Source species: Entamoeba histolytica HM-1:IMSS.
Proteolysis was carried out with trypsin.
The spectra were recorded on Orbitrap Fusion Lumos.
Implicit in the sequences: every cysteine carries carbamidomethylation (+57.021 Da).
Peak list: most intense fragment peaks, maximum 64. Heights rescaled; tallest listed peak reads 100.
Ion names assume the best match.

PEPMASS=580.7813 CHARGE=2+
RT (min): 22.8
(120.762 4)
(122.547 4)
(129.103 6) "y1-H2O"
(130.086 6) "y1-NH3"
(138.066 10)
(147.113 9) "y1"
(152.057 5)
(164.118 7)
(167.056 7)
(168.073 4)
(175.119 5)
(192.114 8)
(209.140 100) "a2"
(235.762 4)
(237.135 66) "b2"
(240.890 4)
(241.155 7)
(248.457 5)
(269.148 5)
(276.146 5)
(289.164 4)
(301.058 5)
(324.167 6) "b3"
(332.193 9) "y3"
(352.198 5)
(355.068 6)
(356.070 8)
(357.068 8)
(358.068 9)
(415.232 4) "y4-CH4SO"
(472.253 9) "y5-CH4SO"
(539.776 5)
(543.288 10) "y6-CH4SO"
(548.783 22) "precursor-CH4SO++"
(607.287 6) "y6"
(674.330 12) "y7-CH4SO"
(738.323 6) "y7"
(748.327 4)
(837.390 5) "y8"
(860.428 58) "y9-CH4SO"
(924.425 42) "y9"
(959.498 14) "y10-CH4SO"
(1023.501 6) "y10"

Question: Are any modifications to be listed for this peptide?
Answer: Yes. Modification entry: oxidation on M8.

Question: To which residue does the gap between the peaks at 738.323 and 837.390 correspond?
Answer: A difference of 99.067 is observed; it matches valine (V), residue mass 99.068.

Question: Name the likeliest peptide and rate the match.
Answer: HVSVMAGM[+15.9949]GQK
P(correct): 0.95
Lower-ranked matches: HVSVM[+15.9949]AGMGQK, probability 0.05

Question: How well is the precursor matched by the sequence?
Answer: Calculated m/z: 580.7812; error: +0.2 ppm.